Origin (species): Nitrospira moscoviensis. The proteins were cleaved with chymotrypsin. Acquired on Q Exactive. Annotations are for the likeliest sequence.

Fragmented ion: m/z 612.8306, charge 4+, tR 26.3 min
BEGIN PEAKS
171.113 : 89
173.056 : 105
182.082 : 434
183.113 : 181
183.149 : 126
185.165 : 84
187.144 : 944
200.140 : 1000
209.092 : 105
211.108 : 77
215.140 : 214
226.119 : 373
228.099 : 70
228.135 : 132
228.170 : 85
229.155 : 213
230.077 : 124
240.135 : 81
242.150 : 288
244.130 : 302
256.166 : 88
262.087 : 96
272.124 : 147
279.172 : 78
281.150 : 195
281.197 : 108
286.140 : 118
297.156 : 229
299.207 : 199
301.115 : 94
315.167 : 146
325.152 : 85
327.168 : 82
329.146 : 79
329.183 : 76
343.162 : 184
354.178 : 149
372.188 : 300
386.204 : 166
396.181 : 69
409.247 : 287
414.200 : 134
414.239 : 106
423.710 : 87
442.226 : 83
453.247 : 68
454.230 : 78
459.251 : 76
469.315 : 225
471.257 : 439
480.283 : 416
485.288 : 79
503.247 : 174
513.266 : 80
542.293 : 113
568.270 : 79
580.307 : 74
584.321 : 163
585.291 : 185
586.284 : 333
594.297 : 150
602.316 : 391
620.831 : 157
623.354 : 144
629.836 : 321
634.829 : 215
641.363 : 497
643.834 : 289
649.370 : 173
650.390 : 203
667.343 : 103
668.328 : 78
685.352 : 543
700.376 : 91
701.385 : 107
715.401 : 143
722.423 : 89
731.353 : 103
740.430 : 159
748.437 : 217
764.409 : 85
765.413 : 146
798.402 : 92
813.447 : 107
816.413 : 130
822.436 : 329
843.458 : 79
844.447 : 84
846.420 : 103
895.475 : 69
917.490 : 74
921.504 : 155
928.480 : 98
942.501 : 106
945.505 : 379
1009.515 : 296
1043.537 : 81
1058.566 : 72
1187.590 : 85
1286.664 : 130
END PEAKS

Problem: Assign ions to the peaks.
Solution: 182.082 [y1] | 226.119 [b2-H2O] | 230.077 [internal-GDG] | 242.150 [internal-GIA] | 244.130 [b2] | 272.124 [internal-VGD] | 281.150 [y2] | 286.140 [internal-DGI] | 299.207 [internal-AKV] | 329.146 [internal-VGDG] | 343.162 [internal-QVD] | 354.178 [b3-H2O] | 372.188 [b3] | 409.247 [y3] | 453.247 [b4-H2O] | 454.230 [b4-NH3] | 471.257 [b4] | 480.283 [y4] | 513.266 [b9-H2O++] | 568.270 [b5-H2O] | 585.291 [b11-H2O++] | 586.284 [b5] | 594.297 [b11++] | 634.829 [b12-H2O++] | 643.834 [b12++] | 650.390 [y6] | 667.343 [b6-H2O] | 668.328 [b6-NH3] | 685.352 [b6] | 700.376 [b13++] | 764.409 [b14++] | 765.413 [y7] | 813.447 [b7] | 822.436 [y8] | 921.504 [y9] | 928.480 [b18++] | 1043.537 [b9] | 1187.590 [b11] | 1286.664 [b12]

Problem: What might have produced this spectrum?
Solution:
  DKQVDVKETGSVIQVGDGIAKVY, probability 99%
Further peaks fit a co-eluting peptide: TINM[+15.9949]VDRVLF (2+, m/z 612.33): 215.140 [b2] | 279.172 [y2] | 329.183 [b3] | 649.370 [y5] | 748.437 [y6] | 846.420 [b7] | 895.475 [y7] | 1009.515 [y8] | 1058.566 [b9]